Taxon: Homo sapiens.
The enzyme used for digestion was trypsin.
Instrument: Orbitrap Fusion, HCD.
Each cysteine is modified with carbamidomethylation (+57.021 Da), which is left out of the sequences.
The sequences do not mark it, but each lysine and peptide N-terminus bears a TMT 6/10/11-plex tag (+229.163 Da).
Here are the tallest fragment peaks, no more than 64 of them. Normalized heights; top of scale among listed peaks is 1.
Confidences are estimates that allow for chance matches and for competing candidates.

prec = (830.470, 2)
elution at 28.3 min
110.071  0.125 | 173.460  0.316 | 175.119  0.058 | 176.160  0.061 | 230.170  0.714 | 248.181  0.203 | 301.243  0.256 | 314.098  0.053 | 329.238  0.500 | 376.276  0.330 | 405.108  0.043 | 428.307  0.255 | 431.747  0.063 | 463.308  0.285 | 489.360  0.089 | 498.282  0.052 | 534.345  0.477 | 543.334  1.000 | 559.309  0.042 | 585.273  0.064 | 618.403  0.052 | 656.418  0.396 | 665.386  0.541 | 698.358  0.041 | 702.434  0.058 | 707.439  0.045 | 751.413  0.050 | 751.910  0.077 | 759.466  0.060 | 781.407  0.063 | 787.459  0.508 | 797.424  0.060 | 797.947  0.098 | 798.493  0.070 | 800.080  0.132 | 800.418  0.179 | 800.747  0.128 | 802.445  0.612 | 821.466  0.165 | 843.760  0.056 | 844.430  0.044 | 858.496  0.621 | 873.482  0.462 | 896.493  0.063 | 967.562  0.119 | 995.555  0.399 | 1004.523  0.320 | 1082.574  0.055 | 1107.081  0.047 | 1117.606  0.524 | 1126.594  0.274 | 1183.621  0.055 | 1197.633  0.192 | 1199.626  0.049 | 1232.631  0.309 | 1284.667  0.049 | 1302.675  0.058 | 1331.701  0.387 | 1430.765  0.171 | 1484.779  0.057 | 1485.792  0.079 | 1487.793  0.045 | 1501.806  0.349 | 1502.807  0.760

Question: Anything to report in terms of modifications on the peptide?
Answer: Modifications to report: none.

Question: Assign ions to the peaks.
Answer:
y1 +K: 376.276
y2 +S: 463.308
y3 +A: 534.345
y4 +M: 665.386
y5 +H: 802.445
y6 +A: 873.482
y7 +M: 1004.523
y8 +L: 1117.606
y8++: 559.309
y9 +D: 1232.631
y10 +V: 1331.701
b1 +V: 329.238
b2 +V: 428.307
b3 +D: 543.334
b4 +L: 656.418
b5 +M: 787.459
b6 +A: 858.496
b7 +H: 995.555
b7++: 498.282
b8 +M: 1126.594
b9 +A: 1197.633
b10 +S: 1284.667
a1: 301.243
a5: 759.466
a7: 967.562
precursor-H2O++: 821.466
immonium H: 110.071
cleaved tag: 230.170

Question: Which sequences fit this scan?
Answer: VVDLMAHMASK (99%)